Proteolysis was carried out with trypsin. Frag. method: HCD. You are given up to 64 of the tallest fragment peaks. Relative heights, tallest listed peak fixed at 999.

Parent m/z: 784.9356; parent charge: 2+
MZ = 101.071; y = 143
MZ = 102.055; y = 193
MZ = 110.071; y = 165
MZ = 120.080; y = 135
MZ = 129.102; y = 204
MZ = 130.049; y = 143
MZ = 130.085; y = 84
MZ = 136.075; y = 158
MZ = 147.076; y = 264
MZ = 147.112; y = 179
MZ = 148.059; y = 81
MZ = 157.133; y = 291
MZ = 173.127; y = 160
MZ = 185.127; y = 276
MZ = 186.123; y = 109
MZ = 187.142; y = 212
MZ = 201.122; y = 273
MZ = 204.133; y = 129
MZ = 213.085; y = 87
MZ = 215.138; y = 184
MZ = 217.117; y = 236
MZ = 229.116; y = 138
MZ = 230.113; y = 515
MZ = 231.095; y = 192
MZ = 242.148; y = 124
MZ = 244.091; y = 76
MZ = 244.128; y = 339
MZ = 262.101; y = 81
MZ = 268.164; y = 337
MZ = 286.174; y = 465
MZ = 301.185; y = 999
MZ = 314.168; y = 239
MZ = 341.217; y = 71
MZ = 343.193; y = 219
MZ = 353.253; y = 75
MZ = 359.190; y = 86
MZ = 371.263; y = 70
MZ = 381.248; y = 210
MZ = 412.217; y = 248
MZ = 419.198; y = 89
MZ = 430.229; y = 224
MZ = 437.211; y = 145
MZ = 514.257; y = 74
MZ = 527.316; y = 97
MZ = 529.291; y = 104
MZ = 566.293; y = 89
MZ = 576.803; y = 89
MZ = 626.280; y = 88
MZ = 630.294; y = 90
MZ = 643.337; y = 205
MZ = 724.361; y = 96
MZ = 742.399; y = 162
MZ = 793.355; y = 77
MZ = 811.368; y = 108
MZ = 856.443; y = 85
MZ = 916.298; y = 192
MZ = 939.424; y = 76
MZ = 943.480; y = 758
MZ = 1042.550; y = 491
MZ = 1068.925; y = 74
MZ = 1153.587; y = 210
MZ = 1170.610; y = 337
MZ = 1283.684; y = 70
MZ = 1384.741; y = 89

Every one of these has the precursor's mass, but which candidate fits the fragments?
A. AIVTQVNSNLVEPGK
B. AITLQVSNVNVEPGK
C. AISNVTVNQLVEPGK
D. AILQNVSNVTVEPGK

B fits best. Matches among the b and y ions: 8 for A, 16 for B, 7 for C and 7 for D.

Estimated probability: 0.99
Explained peaks:
101.07 Q immonium
102.06 E immonium
129.10 y1-H2O
130.09 y1-NH3
147.11 y1
157.13 a2
185.13 b2
186.12 y2-H2O
187.14 int. IT-CO
201.12 int. VE-CO
204.13 y2
215.14 int. IT
229.12 int. VE
242.15 int. LQ
268.16 b3-H2O
286.17 b3
301.19 y3
341.22 int. LQV
343.19 int. TLQ
381.25 b4-H2O
412.22 y4-H2O
430.23 y4
527.32 b5
529.29 y5
576.80 y11-H2O^2
643.34 y6
742.40 y7
856.44 y8
943.48 y9
1042.55 y10
1153.59 y11-NH3
1170.61 y11
1283.68 y12
1384.74 y13